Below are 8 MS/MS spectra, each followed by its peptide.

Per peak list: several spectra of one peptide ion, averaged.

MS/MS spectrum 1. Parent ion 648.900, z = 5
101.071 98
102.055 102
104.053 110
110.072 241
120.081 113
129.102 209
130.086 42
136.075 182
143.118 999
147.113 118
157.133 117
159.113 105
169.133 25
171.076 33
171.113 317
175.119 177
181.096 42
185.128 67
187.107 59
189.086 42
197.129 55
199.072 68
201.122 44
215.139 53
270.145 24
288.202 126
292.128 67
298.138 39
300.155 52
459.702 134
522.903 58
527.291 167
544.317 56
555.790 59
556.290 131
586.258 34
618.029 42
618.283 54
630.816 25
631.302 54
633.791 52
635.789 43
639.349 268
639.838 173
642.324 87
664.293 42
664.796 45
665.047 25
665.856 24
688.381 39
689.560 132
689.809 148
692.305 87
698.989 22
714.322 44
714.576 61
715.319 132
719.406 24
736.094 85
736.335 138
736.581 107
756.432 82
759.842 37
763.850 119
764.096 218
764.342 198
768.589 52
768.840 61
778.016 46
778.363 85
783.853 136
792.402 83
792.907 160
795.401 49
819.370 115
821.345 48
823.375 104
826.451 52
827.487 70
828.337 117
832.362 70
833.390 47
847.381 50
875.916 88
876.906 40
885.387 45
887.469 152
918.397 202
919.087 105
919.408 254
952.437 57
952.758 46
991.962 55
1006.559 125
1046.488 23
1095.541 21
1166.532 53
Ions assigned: 175.119 [y1 +R]; 692.305 [y5]; 821.345 [y6 +E]; 918.397 [y7 +P]; 459.702 [y7++]; 1046.488 [y8 +K]; 633.791 [y10++ +GY]; 715.319 [y11++ +Y]; 783.853 [y12++ +H]; 522.903 [y12+++]; 819.370 [y13++ +A]; 875.916 [y14++ +L]; 991.962 [y16++ +TM]; 823.375 [y20+++]; 885.387 [y22+++ +DA]; 171.113 [b2 +GI]; 300.155 [b3 +E]; 143.118 [a2]; 101.071 [immonium Q]; 102.055 [immonium E]; 104.053 [immonium M]; 110.072 [immonium H]; 136.075 [immonium Y]
Best candidate: GIESVTDAHGYQTMLAHYGYKPEMEQER, 99%
Bonds covered: 15 of 27
From protein: HTH-type transcriptional regulator GntR (gntR, P0ACP5)
Protein's organism: Escherichia coli

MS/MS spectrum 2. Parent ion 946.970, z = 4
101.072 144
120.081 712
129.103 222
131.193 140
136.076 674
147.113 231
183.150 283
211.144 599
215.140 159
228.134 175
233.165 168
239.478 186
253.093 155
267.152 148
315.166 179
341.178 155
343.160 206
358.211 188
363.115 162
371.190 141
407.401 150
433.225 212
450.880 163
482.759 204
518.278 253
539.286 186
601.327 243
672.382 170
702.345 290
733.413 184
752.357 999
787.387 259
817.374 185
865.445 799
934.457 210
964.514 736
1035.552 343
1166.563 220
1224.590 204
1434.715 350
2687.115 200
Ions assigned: 147.113 [y1 +K]; 539.286 [y5]; 702.345 [y6 +Y]; 817.374 [y7 +D]; 1224.590 [y10 +FFL]; 1434.715 [y12 +PL]; 253.093 [b2 +HD]; 752.357 [b7]; 865.445 [b8 +L]; 433.225 [b8++]; 964.514 [b9 +V]; 482.759 [b9++]; 1035.552 [b10 +A]; 518.278 [b10++]; 129.103 [y1-H2O]; 358.211 [y4-H2O]; 343.160 [y6-NH3++]; 183.150 [internal PL-CO]; 211.144 [internal PL]; 215.140 [internal TI]; 228.134 [internal VQ]; 363.115 [internal AMC(+57.02)]; 101.072 [immonium Q]; 120.081 [immonium F]; 136.076 [immonium Y]
Best candidate: HDTIGIDLVAMC(+57.02)VNDLVVQGAEPLFFLDYYATGK, 90%
Bonds covered: 11 of 33
From protein: Phosphoribosylformylglycinamidine cyclo-ligase (purM, P08178)
Protein's organism: Escherichia coli

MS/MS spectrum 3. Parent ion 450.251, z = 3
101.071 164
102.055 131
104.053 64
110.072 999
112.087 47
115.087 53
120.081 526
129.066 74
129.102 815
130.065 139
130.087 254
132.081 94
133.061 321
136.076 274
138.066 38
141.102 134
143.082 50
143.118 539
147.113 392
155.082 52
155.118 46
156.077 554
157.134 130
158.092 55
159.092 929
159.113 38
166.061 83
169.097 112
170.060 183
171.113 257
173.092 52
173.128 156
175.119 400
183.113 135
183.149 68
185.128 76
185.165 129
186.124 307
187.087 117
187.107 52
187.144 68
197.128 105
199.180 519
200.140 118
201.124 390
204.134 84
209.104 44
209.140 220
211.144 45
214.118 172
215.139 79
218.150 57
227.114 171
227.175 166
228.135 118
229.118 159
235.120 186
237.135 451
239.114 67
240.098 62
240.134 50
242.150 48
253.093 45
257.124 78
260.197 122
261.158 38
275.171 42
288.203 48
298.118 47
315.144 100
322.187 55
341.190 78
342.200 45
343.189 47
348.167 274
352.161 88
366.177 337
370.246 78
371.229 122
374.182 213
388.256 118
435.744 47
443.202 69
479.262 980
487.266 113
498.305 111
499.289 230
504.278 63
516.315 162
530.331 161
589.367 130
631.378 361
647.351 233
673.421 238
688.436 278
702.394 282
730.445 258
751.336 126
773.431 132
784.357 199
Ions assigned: 147.113 [y1 +K]; 260.197 [y2 +L]; 388.256 [y3 +Q]; 516.315 [y4 +Q]; 702.394 [y5 +W]; 773.431 [y6 +A]; 435.744 [y7++ +P]; 237.135 [b2 +HV]; 366.177 [b3 +E]; 479.262 [b4 +L]; 240.134 [b4++]; 647.351 [b6 +PA]; 129.102 [y1-H2O]; 130.087 [y1-NH3]; 370.246 [y3-H2O]; 371.229 [y3-NH3]; 498.305 [y4-H2O]; 499.289 [y4-NH3]; 343.189 [y5-NH3++]; 348.167 [b3-H2O]; 209.140 [a2]; 342.200 [internal VEL]; 443.202 [internal WQQ]; 101.071 [immonium Q]; 102.055 [immonium E]; 110.072 [immonium H]; 159.092 [immonium W]
Best candidate: HVELPAWQQLK, 99%
Bonds covered: 9 of 10
From protein: Periplasmic alpha-amylase (malS, P25718)
Protein's organism: Escherichia coli

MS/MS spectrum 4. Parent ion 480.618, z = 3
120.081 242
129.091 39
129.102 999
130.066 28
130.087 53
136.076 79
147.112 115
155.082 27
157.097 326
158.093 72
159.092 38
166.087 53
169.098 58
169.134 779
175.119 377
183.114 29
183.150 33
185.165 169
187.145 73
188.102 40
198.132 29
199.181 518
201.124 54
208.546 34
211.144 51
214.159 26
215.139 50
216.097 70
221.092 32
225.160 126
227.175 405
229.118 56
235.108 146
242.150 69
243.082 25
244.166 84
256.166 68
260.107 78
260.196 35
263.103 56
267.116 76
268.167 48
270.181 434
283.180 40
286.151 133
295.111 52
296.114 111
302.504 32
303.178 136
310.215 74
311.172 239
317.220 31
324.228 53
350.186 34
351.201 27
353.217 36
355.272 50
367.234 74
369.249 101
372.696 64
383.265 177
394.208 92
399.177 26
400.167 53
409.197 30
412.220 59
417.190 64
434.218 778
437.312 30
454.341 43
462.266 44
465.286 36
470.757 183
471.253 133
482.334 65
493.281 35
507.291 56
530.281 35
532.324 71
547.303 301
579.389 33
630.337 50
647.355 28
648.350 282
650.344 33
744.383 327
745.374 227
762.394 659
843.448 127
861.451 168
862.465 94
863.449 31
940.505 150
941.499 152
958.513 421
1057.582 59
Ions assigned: 175.119 [y1 +R]; 303.178 [y2 +Q]; 434.218 [y3 +M]; 547.303 [y4 +L]; 648.350 [y5 +T]; 762.394 [y6 +N]; 958.513 [y8 +PV]; 1057.582 [y9 +V]; 157.097 [b2 +GV]; 270.181 [b3 +L]; 383.265 [b4 +I]; 482.334 [b5 +V]; 579.389 [b6 +P]; 158.093 [y1-NH3]; 286.151 [y2-NH3]; 417.190 [y3-NH3]; 530.281 [y4-NH3]; 630.337 [y5-H2O]; 744.383 [y6-H2O]; 372.696 [y6-H2O++]; 843.448 [y7-H2O]; 940.505 [y8-H2O]; 470.757 [y8-H2O++]; 471.253 [y8-NH3++]; 129.102 [a2]; 355.272 [a4]; 454.341 [a5]; 187.145 [internal TL-CO]; 188.102 [internal NT-CO]; 199.181 [internal LI-CO]; 215.139 [internal TL]; 216.097 [internal NT]; 227.175 [internal LI]; 260.107 [internal MQ]; 310.215 [internal IVP]; 311.172 [internal PVN]; 412.220 [internal PVNT]; 745.374 [y6-H2O isotope]; 941.499 [y8-H2O isotope]
Best candidate: GVLIVPVNTLMQR, 99%
Bonds covered: 11 of 12
From protein: Transcription-repair-coupling factor (mfd, P30958)
Protein's organism: Escherichia coli

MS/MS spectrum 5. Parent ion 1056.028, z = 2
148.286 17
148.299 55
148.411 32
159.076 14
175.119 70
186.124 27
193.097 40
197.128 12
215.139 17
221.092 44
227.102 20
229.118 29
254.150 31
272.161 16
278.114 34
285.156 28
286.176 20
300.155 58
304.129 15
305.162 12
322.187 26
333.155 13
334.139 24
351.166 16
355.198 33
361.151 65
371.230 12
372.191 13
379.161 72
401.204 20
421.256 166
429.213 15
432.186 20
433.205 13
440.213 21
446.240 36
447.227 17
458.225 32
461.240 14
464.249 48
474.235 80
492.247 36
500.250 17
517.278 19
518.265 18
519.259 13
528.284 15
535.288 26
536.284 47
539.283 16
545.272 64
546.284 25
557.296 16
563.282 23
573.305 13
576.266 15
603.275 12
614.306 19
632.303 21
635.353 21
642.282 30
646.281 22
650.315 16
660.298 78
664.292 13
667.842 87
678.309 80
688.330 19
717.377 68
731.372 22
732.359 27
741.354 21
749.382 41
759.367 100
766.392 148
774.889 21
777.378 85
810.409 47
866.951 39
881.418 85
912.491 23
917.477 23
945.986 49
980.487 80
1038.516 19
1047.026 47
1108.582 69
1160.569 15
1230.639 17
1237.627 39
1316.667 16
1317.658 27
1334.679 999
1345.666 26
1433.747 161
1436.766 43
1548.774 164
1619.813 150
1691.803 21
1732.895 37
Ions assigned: 175.119 [y1 +R]; 322.187 [y2 +F]; 421.256 [y3 +V]; 536.284 [y4 +D]; 635.353 [y5 +V]; 766.392 [y6 +M]; 881.418 [y7 +D]; 980.487 [y8 +V]; 1108.582 [y9 +K]; 1237.627 [y10 +E]; 1334.679 [y11 +P]; 667.842 [y11++]; 1433.747 [y12 +V]; 717.377 [y12++]; 1548.774 [y13 +D]; 774.889 [y13++]; 1619.813 [y14 +A]; 810.409 [y14++]; 1732.895 [y15 +L]; 866.951 [y15++]; 917.477 [y16++ +T]; 945.986 [y17++ +G]; 221.092 [b2 +GY]; 278.114 [b3 +G]; 379.161 [b4 +T]; 492.247 [b5 +L]; 563.282 [b6 +A]; 678.309 [b7 +D]; 777.378 [b8 +V]; 1230.639 [b12]; 1345.666 [b13 +D]; 305.162 [y2-NH3]; 518.265 [y4-H2O]; 519.259 [y4-NH3]; 546.284 [y9-NH3++]; 1316.667 [y11-H2O]; 1317.658 [y11-NH3]; 361.151 [b4-H2O]; 474.235 [b5-H2O]; 545.272 [b6-H2O]; 660.298 [b7-H2O]; 759.367 [b8-H2O]; 193.097 [a2]; 351.166 [a4]; 464.249 [a5]; 535.288 [a6]; 650.315 [a7]; 749.382 [a8]; 1047.026 [prec-H2O++]; 159.076 [internal GT]; 197.128 [internal VP]; 215.139 [internal TL]; 227.102 [internal PE]; 254.150 [internal GTL-H2O]; 272.161 [internal GTL]; 286.176 [internal TLA]; 300.155 [internal LAD]; 355.198 [internal PEK]; 401.204 [internal TLAD]; 461.240 [internal VDVF]
Best candidate: GYGTLADVPEKVDMVDVFR, 99%
Bonds covered: 17 of 18
From protein: Uncharacterized protein YccU (yccU, P75874)
Protein's organism: Escherichia coli

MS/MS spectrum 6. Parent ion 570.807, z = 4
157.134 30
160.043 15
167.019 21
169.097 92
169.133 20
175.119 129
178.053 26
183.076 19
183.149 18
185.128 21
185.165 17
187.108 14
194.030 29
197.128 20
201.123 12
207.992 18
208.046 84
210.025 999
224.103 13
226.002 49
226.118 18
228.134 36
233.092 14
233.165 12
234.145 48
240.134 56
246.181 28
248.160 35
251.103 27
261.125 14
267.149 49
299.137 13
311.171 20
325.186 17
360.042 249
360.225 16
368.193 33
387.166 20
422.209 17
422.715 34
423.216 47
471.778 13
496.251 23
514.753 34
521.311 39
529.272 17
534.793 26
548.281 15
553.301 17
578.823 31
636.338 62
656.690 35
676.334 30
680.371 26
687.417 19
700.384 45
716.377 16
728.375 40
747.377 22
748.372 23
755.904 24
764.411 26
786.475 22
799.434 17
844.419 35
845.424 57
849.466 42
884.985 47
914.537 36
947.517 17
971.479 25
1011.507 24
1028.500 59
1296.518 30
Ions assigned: 175.119 [y1 +R]; 716.377 [y6]; 471.778 [y8++ +II]; 521.311 [y9++ +V]; 578.823 [y10++ +D]; 636.338 [y11++ +D]; 700.384 [y12++ +K]; 764.411 [y13++ +Q]; 849.466 [y15++ +GL]; 884.985 [y16++ +A]; 656.690 [y18+++ +AQ]; 680.371 [y19+++ +A]; 534.793 [y20++++ +P]; 755.904 [y13-NH3++]; 224.103 [b3-H2O]
Best candidate: GSPAAQAGLQKDDVIIGVNRDR, 99%
Bonds covered: 13 of 21
From protein: Periplasmic pH-dependent serine endoprotease DegQ (degQ, P39099)
Protein's organism: Escherichia coli

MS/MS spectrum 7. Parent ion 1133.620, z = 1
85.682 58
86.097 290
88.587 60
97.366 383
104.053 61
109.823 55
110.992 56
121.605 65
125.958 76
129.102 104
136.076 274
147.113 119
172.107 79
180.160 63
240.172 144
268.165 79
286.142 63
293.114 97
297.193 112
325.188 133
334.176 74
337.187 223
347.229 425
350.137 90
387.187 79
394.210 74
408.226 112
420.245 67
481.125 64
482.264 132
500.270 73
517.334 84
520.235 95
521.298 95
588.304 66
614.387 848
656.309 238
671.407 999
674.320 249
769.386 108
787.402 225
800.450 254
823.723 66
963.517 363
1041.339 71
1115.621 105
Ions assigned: 147.113 [y1 +K]; 347.229 [y3 +SI]; 517.334 [y5 +GI]; 614.387 [y6 +P]; 671.407 [y7 +G]; 800.450 [y8 +E]; 963.517 [y9 +Y]; 334.176 [b3 +GIY]; 520.235 [b5 +EG]; 674.320 [b7 +PG]; 787.402 [b8 +I]; 129.102 [y1-H2O]; 656.309 [b7-H2O]; 769.386 [b8-H2O]; 1115.621 [prec-H2O]; 268.165 [internal PGI]; 293.114 [internal YE]; 325.188 [internal GPGI]; 350.137 [internal YEG]; 86.097 [immonium L/I]; 136.076 [immonium Y]
Best candidate: GIYEGPGISIK, 99%
Bonds covered: 8 of 10
From protein: Bifunctional protein PutA (putA, P09546)
Protein's organism: Escherichia coli

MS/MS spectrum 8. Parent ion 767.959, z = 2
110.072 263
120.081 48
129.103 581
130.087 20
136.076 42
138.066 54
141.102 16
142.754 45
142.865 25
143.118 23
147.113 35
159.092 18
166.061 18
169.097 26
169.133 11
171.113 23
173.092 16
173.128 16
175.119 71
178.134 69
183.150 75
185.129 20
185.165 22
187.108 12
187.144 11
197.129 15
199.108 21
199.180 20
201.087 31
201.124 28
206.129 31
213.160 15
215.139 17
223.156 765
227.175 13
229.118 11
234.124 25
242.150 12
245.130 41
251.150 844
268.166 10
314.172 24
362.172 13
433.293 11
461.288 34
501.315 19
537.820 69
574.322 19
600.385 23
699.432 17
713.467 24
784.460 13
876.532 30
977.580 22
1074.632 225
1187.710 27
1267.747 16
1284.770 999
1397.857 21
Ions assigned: 175.119 [y1 +R]; 501.315 [y4 +VQV]; 600.385 [y5 +V]; 713.467 [y6 +L]; 876.532 [y7 +Y]; 977.580 [y8 +T]; 1074.632 [y9 +P]; 537.820 [y9++]; 1187.710 [y10 +L]; 1284.770 [y11 +P]; 1397.857 [y12 +L]; 699.432 [y12++]; 251.150 [b2 +HL]; 461.288 [b4 +PL]; 1267.747 [y11-NH3]; 223.156 [a2]; 433.293 [a4]; 171.113 [internal PT-CO]; 185.165 [internal LV-CO]; 199.108 [internal PT]; 213.160 [internal LV]; 362.172 [internal PTY]; 574.322 [internal PTYLV]; 110.072 [immonium H]; 136.076 [immonium Y]
Best candidate: HLPLPTYLVVQVR, 99%
Bonds covered: 10 of 12
From protein: Ribonuclease 3 (rnc, P0A7Y0)
Protein's organism: Escherichia coli

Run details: In terms of species, the sample is from Escherichia coli. Fragmentation type: HCD.